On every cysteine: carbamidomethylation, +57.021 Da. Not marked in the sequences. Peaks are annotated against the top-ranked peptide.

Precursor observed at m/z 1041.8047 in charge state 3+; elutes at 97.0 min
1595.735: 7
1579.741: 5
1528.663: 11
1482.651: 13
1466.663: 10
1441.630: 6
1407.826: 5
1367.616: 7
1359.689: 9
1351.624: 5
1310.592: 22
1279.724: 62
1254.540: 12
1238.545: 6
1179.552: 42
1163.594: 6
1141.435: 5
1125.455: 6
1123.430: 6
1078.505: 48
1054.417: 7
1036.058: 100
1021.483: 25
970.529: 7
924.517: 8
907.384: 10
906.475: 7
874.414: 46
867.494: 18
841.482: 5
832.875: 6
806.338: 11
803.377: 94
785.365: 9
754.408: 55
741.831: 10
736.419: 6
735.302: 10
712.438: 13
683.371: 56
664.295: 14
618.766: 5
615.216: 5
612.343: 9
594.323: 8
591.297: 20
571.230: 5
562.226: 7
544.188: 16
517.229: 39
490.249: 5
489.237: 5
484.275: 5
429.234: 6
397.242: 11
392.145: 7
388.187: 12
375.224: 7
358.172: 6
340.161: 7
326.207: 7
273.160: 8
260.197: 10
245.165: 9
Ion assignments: 260.197 (y2 +LK) | 375.224 (y3 +D) | 490.249 (y4 +D) | 591.297 (y5 +T) | 803.377 (y7 +PD) | 874.414 (y8 +A) | 1021.483 (y9 +F) | 1078.505 (y10 +G) | 1179.552 (y11 +T) | 1310.592 (y12 +M) | 1441.630 (y13 +M) | 1528.663 (y14 +S) | 735.302 (b6) | 806.338 (b7 +A) | 907.384 (b8 +T) | 1054.417 (b9 +M(ox)) | 571.230 (b10²⁺ +S) | 1254.540 (b11 +I) | 1367.616 (b12 +L) | 1482.651 (b13 +D) | 741.831 (b13²⁺) | 1595.735 (b14 +I) | 785.365 (y7-H2O) | 562.226 (b10-H2O²⁺) | 618.766 (b11-H2O²⁺) | 832.875 (b15-H2O²⁺) | 429.234 (internal SILD) | 544.188 (internal PDTDD)
Leading candidate: YRGDQDATM(ox)SILDISMMTGFAPDTDDLK
How sure: 99%
Calculated mass: 3122.3883 Da
Precursor error: +1.3 ppm
Share of listed intensity explained: 46%
Cleavages seen: 20 of 27
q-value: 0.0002
From protein: Complement C3 (C3, P01024)
Neutral mass: 3122.392 Da

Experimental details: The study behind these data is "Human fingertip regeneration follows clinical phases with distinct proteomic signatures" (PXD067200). Sample species: Homo sapiens. Cleavage enzyme: trypsin. The mass spectrometer was Q Exactive HF.